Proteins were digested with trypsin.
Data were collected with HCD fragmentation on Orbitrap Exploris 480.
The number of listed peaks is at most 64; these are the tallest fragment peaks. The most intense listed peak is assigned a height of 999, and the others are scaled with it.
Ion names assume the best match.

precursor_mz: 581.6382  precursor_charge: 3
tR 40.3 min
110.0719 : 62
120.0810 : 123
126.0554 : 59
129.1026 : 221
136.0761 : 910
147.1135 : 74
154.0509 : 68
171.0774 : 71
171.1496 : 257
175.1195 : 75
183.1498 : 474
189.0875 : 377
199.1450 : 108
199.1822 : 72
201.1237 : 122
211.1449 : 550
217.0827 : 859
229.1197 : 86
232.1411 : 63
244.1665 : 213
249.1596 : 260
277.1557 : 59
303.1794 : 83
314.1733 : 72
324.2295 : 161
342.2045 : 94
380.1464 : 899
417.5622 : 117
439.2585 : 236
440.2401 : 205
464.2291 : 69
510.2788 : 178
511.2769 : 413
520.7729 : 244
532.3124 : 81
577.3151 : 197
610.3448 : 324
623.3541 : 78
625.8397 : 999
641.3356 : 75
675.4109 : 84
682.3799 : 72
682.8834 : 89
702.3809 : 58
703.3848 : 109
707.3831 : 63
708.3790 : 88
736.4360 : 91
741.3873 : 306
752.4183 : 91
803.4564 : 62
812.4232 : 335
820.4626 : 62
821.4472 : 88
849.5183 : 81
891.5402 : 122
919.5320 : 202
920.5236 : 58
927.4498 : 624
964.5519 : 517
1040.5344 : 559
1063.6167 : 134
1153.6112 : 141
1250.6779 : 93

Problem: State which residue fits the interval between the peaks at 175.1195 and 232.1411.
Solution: The interval measures 57.0216 and matches glycine (G), residue mass 57.0215.

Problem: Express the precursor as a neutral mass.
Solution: 1741.893 Da, i.e. (m/z − 1.00728) × 3.

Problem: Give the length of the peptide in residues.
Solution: 16 residues.

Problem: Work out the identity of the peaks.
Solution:
175.1195  y1+ +R
232.1411  y2+ +G
303.1794  y3+ +A
440.2401  y4+ +H
511.2769  y5+ +A
610.3448  y6+ +V
741.3873  y7+ +M
812.4232  y8+ +A
927.4498  y9+ +D
464.2291  y9++
1040.5344  y10+ +L
520.7729  y10++
1153.6112  y11+ +L
577.3151  y11++
1250.6779  y12+ +P
625.8397  y12++
682.3799  y13++ +I
217.0827  b2+ +SE
380.1464  b3+ +Y
189.0875  a2+
183.1498  IP-CO internal
201.1237  LD-CO internal
211.1449  IP internal
229.1197  LD internal
249.1596  YI-CO internal
277.1557  YI internal
324.2295  IPL internal
342.2045  LLD internal
439.2585  PLLD internal
641.3356  PLLDAM internal
110.0719  H immonium
136.0761  Y immonium
682.8834  y13++ isotope

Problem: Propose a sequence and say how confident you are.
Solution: SEYIPLLDAMVAHAGR
Confidence: 99%

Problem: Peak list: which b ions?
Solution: b2 and b3.

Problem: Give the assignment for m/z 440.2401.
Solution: m/z 440.2401 = y4+; the last 4 residues (HAGR), charge 1+.